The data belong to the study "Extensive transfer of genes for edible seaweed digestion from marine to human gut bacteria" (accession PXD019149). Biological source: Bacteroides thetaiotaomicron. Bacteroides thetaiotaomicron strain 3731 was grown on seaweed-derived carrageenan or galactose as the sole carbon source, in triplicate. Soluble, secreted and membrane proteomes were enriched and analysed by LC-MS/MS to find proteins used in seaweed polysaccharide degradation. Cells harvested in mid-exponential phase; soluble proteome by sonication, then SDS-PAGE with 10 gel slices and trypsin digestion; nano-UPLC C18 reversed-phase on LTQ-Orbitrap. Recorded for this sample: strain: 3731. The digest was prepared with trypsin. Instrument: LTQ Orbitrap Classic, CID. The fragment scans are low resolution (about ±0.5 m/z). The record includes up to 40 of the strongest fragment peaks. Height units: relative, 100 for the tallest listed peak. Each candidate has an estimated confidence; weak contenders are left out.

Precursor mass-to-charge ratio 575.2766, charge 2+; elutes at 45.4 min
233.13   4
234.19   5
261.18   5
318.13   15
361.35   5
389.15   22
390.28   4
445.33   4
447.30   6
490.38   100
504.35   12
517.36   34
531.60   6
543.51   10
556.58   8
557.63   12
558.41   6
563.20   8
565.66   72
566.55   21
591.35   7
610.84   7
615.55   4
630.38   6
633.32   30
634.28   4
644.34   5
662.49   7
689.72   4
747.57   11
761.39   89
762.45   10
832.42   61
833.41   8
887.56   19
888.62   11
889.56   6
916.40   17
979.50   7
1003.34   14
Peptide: GLM[Oxidation]APM[Oxidation]PWSK [confident]
Mods: oxidation on M3 and oxidation on M6
Precursor error: +2.4 ppm
Intensity explained: 62%
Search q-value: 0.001
Observed mass: 1148.539 Da
Order taken from the database: G1-L2, P5-M6, P7-W8
Peak labels: 234.19 [y2] | 517.36 [y4] | 761.39 [y6] | 832.42 [y7] | 979.50 [y8] | 490.38 [y8^2] | 318.13 [b3] | 389.15 [b4] | 633.32 [b6] | 916.40 [b8] | 1003.34 [b9] | 361.35 [a4] | 390.28 [b4 13C] | 634.28 [b6 13C] | 762.45 [y6 13C] | 833.41 [y7 13C]